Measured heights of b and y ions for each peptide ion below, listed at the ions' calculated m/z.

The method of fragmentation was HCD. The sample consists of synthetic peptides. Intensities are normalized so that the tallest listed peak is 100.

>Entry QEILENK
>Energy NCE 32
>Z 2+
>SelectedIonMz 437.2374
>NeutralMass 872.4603
147.11 43 (y1)
258.11 14 (b2)
261.16 100 (y2)
308.69 3 (y5 2+)
371.19 3 (b3)
390.20 48 (y3)
503.28 99 (y4)
616.37 50 (y5)
745.41 9 (y6)

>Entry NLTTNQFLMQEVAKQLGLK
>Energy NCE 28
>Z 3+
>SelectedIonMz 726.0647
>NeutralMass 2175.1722
147.11 3 (y1)
228.13 24 (b2)
260.20 3 (y2)
317.22 3 (y3)
329.18 5 (b3)
430.30 2 (y4)
493.31 1 (y9 2+)
557.33 1 (y10 2+)
558.36 2 (y5)
622.86 4 (y11 2+)
672.33 1 (b6)
679.40 8 (y12 2+)
686.46 2 (y6)
752.93 12 (y13 2+)
757.49 4 (y7)
816.96 8 (y14 2+)
819.40 1 (b7)
856.56 2 (y8)
873.98 19 (y15 2+)
924.51 40 (y16 2+)
930.49 1 (b16 2+)
932.48 1 (b8)
975.03 100 (y17 2+)
985.60 3 (y9)
1031.57 2 (y18 2+)
1113.66 4 (y10)
1244.70 4 (y11)
1357.79 2 (y12)

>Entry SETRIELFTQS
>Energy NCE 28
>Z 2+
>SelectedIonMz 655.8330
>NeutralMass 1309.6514
106.05 4 (y1)
217.08 36 (b2)
234.11 40 (y2)
318.13 23 (b3)
335.16 33 (y3)
358.68 3 (b6 2+)
415.22 9 (b7 2+)
474.23 6 (b4)
482.22 8 (y4)
488.76 11 (b8 2+)
539.28 26 (b9 2+)
547.80 2 (y9 2+)
587.31 7 (b5)
595.31 3 (y5)
603.31 5 (b10 2+)
716.36 36 (b6)
829.44 70 (b7)
976.51 100 (b8)
993.54 1 (y8)
1077.56 47 (b9)
1094.58 3 (y9)
1205.62 2 (b10)